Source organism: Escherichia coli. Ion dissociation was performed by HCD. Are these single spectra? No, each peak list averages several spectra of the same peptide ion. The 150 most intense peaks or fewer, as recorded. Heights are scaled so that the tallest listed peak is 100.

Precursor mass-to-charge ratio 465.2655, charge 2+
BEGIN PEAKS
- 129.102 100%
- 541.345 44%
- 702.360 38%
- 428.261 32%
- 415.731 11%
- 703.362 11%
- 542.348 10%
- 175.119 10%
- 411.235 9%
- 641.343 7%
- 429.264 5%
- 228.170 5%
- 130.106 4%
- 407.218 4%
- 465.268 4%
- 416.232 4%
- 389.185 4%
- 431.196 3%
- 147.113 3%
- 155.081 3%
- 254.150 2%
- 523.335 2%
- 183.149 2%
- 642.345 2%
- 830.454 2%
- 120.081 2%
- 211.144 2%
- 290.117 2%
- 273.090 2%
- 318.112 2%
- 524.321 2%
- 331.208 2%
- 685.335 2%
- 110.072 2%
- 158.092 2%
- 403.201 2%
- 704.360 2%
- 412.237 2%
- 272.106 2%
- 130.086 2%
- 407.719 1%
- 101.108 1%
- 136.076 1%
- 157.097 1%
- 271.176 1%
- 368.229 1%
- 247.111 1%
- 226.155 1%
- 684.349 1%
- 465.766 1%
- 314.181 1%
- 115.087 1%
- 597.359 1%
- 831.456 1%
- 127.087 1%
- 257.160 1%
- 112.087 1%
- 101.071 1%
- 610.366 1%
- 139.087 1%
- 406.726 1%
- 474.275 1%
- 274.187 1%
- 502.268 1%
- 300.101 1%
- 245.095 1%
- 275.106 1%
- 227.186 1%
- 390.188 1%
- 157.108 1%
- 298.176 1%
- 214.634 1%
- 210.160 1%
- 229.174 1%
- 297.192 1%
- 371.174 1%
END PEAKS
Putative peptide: VKD(+45.99)LPGVR
Chance of being right: 99%
Calculated monoisotopic mass: 928.5164 Da; Intensity explained: 89%; Backbone bonds with an ion: 7 of 7; Organism: Escherichia coli; Order not shown by the fragments: none
What each peak is: 175.119 y1, 274.187 y2, 331.208 y3, 428.261 y4, 214.634 y4++, 541.345 y5, 271.176 y5++, 702.360 y6, 830.454 y7, 415.731 y7++, 228.170 b2, 389.185 b3, 502.268 b4, 157.108 y1-H2O, 158.092 y1-NH3, 257.160 y2-NH3, 314.181 y3-NH3, 411.235 y4-NH3, 524.321 y5-NH3, 684.349 y6-H2O, 685.335 y6-NH3, 406.726 y7-H2O++, 407.218 y7-NH3++, 210.160 b2-H2O, 211.144 b2-NH3, 371.174 b3-H2O, 474.275 a4, 465.268 prec++, 127.087 int(PG-CO), 129.102 int(GV-CO), 155.081 int(PG), 157.097 int(GV), 247.111 int(D(+45.99)L-CO), 254.150 int(PGV), 275.106 int(D(+45.99)L), 290.117 int(KD(+45.99)), 403.201 int(KD(+45.99)L), 101.108 immonium K, 112.087 immonium R-NH3, 130.106 int(GV-CO) 13C, 229.174 b2 13C, 390.188 b3 13C, 407.719 y7-NH3++ 13C, 412.237 y4-NH3 13C, 416.232 y7++ 13C, 429.264 y4 13C, 465.766 prec++ 13C, 542.348 y5 13C, 703.362 y6 13C, 704.360 y6 13C2, 831.456 y7 13C